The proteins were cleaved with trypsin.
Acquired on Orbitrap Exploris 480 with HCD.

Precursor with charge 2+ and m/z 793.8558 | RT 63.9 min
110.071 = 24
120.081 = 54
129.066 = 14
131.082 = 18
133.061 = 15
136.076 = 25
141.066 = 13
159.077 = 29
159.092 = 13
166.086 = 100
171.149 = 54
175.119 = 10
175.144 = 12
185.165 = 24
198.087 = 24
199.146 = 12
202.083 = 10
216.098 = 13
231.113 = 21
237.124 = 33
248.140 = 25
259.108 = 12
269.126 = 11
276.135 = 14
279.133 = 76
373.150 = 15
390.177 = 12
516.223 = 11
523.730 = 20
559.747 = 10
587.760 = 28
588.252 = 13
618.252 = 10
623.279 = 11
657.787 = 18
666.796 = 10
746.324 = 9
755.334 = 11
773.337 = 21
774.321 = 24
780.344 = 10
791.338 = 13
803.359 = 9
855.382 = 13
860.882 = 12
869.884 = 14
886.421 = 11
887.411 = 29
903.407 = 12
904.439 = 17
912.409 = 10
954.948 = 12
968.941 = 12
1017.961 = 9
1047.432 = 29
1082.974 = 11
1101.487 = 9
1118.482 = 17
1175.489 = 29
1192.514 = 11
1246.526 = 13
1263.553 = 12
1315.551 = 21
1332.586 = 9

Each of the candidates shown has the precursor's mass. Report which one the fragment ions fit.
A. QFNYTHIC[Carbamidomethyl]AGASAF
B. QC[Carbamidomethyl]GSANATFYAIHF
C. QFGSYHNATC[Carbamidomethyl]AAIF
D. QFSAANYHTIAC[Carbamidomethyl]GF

Option A. Counting the matched b and y ions gives 8 for A, 1 for B, 2 for C and 2 for D.

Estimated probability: 99%
Peak assignments:
110.071,immonium H
120.081,immonium F
129.066,int(AG)
131.082,int(AS-CO)
136.076,immonium Y
141.066,int(AS-H2O)
159.077,int(AS)
166.086,y1
198.087,int(GAS-H2O)
216.098,int(GAS)
237.124,y2
248.140,a2
259.108,b2-NH3
276.135,b2
373.150,b3-NH3
390.177,b3
516.223,int(NYTH)
523.730,b8-H2O 2+
559.747,b9-NH3 2+
587.760,b10-H2O 2+
588.252,b10-NH3 2+
623.279,b11-H2O 2+
666.796,b12-H2O 2+
773.337,b6-H2O
774.321,b6-NH3
791.338,b6
886.421,b7-H2O
887.411,b7-NH3
904.439,b7
1047.432,b8-NH3
1118.482,b9-NH3
1175.489,b10-NH3
1192.514,b10
1246.526,b11-NH3
1263.553,b11
1332.586,b12-H2O